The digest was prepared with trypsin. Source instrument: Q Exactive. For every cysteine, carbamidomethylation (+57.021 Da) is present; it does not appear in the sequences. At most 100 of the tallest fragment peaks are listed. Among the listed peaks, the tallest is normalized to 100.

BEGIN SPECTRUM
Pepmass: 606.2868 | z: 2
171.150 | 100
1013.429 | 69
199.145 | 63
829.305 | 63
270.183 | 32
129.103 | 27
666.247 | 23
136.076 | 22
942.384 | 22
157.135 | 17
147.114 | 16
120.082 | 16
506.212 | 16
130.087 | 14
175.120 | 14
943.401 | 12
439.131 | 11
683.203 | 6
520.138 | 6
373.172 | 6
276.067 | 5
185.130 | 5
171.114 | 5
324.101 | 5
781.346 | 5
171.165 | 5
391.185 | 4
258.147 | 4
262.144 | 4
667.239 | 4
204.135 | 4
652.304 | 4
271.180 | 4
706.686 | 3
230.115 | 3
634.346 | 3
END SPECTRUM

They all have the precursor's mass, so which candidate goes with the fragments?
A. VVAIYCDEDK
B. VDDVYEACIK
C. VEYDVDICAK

A. Matched b and y ions per candidate: 10 for A, 1 for B and 1 for C.

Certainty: very strong
Explained peaks: {"y1-H2O": 129.103, "y1-NH3": 130.087, "immonium Y": 136.076, "y1": 147.114, "int(AI-CO)": 157.135, "int(VA)": 171.114, "a2": 171.150, "int(AI)": 185.130, "b2": 199.145, "y2": 262.144, "b3": 270.183, "int(CD)": 276.067, "int(YC)": 324.101, "y3-H2O": 373.172, "y3": 391.185, "int(YCD)": 439.131, "y4": 506.212, "int(CDED)": 520.138, "y5": 666.247, "y6": 829.305, "y7": 942.384, "y8": 1013.429}